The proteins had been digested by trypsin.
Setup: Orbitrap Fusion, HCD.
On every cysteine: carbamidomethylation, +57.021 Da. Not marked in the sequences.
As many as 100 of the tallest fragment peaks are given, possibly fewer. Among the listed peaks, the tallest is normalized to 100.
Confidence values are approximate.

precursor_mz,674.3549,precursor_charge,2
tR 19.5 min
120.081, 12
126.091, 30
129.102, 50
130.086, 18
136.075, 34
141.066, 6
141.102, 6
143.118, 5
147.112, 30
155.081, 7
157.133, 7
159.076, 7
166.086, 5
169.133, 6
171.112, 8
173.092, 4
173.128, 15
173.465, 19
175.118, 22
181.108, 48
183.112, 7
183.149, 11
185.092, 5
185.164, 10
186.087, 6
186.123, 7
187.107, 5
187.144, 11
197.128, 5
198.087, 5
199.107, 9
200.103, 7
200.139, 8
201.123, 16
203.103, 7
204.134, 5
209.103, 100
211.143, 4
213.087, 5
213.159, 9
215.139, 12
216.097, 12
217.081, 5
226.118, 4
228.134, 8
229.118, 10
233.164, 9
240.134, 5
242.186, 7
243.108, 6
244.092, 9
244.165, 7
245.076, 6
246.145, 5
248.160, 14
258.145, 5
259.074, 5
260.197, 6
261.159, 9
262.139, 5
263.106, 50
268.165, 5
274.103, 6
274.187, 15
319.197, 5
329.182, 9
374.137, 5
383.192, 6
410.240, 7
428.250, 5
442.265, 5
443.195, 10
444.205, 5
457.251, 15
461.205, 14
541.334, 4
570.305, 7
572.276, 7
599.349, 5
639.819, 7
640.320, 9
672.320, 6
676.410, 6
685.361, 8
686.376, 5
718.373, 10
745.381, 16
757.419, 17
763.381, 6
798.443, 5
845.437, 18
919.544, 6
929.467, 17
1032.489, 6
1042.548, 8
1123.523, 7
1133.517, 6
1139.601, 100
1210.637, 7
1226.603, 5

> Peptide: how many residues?
13 amino acid residues.

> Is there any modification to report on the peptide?
The answer is no.

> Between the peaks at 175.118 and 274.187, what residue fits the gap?
Gap 99.069: valine (V), residue mass 99.068.

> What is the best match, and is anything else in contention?
HAPLGDASPVEVR, 99%

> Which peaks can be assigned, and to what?
1139.601 -> y11; 209.103 -> b2; 181.108 -> a2; 175.118 -> y1; 929.467 -> y9; 757.419 -> y7; 274.187 -> y2; 244.092 -> internal-GDA; 1042.548 -> y10; 570.305 -> y11++; 1210.637 -> y12; 383.192 -> internal-PLGD; 274.103 -> internal-DAS; 599.349 -> y5; 686.376 -> y6; 268.165 -> internal-PLG

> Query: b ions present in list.
b2.

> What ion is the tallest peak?
mz=1139.601; ion=y11; description=the last 11 residues (PLGDASPVEVR), charge 1+

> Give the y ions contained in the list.
y1, y2, y5, y6, y7, y9, y10, y11 and y12.

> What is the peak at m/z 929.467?
The ion y9 gives the peak at m/z 929.467; it corresponds to the last 9 residues (GDASPVEVR), charge 1+.